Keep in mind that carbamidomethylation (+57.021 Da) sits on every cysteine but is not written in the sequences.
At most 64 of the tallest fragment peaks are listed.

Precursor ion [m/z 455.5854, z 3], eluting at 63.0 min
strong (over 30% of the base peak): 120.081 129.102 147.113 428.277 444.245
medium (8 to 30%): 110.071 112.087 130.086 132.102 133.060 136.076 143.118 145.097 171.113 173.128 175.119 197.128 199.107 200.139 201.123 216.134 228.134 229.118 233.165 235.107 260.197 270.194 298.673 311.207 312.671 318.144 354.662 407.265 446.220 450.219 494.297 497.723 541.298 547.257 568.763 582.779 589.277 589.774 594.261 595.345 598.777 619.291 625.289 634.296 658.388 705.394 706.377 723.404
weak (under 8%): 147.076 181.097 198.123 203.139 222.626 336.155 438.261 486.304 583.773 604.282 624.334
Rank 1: SKLDPTQTSFLK
Conf.: 99%
Mods: none
Theoretical neutral mass: 1363.7347 Da
Backbone bonds with an ion: 9 of 11
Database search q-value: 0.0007
Species: Bos taurus
Ion assignments:
147.113	y1
260.197	y2
407.265	y3
494.297	y4
595.345	y5
723.404	y6
216.134	b2
444.245	b4
222.626	b4^2
541.298	b5
129.102	y1-H2O
130.086	y1-NH3
705.394	y6-H2O
706.377	y6-NH3
198.123	b2-H2O
199.107	b2-NH3
311.207	b3-H2O
624.334	b6-H2O
312.671	b6-H2O^2
318.144	TSF-H2O internal
336.155	TSF internal
120.081	imm(F)

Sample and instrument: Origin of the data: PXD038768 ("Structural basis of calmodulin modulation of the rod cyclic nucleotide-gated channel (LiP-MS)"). Derived from Bos taurus. Rod outer segments in LiP buffer, calmodulin titration, 5 min proteinase K or water, boiled, deoxycholate, TCEP/iodoacetamide, trypsin/Lys-C, C18 cleanup; Easy-nLC 1200 C18 120 min gradient, Orbitrap Exploris 480, 41-window DIA; pooled DDA for library. Sample conditions: material: rod outer segment membranes. The sample was digested using trypsin. Instrument used: Orbitrap Exploris 480. Fragmentation used: HCD.